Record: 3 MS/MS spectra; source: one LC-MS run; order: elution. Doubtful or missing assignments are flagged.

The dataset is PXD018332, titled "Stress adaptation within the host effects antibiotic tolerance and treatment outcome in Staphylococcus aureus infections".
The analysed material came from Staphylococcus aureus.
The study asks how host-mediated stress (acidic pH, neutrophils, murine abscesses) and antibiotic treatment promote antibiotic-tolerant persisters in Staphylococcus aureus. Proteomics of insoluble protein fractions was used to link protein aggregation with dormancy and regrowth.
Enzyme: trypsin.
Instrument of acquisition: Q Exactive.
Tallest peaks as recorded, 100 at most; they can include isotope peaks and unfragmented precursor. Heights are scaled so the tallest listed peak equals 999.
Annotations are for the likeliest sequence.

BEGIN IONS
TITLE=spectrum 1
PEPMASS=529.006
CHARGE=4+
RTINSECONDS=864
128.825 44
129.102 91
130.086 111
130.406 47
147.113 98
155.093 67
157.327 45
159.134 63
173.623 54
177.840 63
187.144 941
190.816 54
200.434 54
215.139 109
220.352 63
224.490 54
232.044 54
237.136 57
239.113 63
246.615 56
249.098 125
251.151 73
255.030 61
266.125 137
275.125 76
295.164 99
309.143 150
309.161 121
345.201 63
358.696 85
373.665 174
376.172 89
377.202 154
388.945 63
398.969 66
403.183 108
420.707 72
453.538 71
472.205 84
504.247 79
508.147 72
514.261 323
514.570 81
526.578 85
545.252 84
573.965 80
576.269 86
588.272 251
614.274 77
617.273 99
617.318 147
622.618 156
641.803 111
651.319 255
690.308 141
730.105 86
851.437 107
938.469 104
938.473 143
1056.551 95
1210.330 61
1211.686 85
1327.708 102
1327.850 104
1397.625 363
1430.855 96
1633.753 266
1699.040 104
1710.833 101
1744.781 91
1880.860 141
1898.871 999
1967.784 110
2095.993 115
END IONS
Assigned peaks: 147.113 y1, 377.202 y3, 514.261 y4, 651.319 y5, 851.437 y7, 938.469 y8, 641.803 y11²⁺, 1397.625 y12, 1633.753 y14, 545.252 y14³⁺, 1898.871 y16, 215.139 b2, 617.318 b5, 309.161 b5²⁺, 358.696 b6²⁺, 588.272 b10²⁺, 129.102 y1-H2O, 130.086 y1-NH3, 690.308 y12-H2O²⁺, 1744.781 y15-NH3, 1880.860 y16-H2O, 187.144 a2, 237.136 int(HV), 239.113 int(HT), 251.151 int(IH), 266.125 int(HQ), 275.125 int(HH), 376.172 int(HHT), 403.183 int(HQH)
Possible peptides:
1. TIHQHVDESQSSLHHTEK	0.50
2. TIHQHVDESQSSIHHTEK	0.50
The I/L forms fit the peaks equally well.

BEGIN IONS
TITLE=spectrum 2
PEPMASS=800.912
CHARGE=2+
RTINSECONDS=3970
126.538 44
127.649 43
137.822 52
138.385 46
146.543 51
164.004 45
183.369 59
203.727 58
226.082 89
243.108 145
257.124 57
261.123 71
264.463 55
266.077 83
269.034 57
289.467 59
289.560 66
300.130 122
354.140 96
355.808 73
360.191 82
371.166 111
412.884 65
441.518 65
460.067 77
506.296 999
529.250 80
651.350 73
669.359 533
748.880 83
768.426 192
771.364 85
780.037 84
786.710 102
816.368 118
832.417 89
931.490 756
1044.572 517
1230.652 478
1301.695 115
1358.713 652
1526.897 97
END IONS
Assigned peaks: 506.296 y4, 669.359 y5, 768.426 y6, 931.490 y7, 1044.572 y8, 1230.652 y9, 1301.695 y10, 651.350 y10²⁺, 1358.713 y11, 243.108 b2, 300.130 b3, 371.166 b4, 226.082 b2-NH3, 354.140 b4-NH3, 816.368 b7-NH3, 257.124 int(QGA), 261.123 int(YP), 360.191 int(VYP)
Possible peptides:
1. NQGAWLYVYPYVK	0.99
Explained intensity: 76%; Backbone bonds with an ion: 8 of 12; Stretches of unproven order: N1-Q2, P10-K13

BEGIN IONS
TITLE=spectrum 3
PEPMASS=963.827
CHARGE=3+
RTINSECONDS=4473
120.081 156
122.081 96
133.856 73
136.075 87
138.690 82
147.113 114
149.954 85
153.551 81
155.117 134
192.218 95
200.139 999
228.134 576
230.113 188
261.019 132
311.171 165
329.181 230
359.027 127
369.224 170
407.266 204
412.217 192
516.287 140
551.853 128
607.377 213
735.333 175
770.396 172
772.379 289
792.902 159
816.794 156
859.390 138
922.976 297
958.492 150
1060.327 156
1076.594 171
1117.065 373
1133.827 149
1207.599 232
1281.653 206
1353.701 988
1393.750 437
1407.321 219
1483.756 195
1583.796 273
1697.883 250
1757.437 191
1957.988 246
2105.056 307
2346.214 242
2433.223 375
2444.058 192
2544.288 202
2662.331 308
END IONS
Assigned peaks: 147.113 y1, 407.266 y3, 607.377 y5, 1353.701 y11, 1583.796 y13, 1957.988 y16, 2105.056 y17, 1117.065 y18²⁺, 2346.214 y19, 2433.223 y20, 2662.331 y22, 228.134 b2, 329.181 b3, 2544.288 y21-NH3, 311.171 b3-H2O, 200.139 a2, 230.113 int(TQ), 120.081 F immonium, 136.075 Y immonium
Possible peptides:
1. NITQSLQFNFLTEPNYDKETVFIK	0.99
Explained intensity: 53%; Backbone bonds with an ion: 12 of 23; Protein match: Uncharacterized leukocidin-like protein 1 (SAV2004, Q99SN8); Stretches of unproven order: N1-I2, N9-L11, T12-E13, P14-E19, T20-V21, F22-I23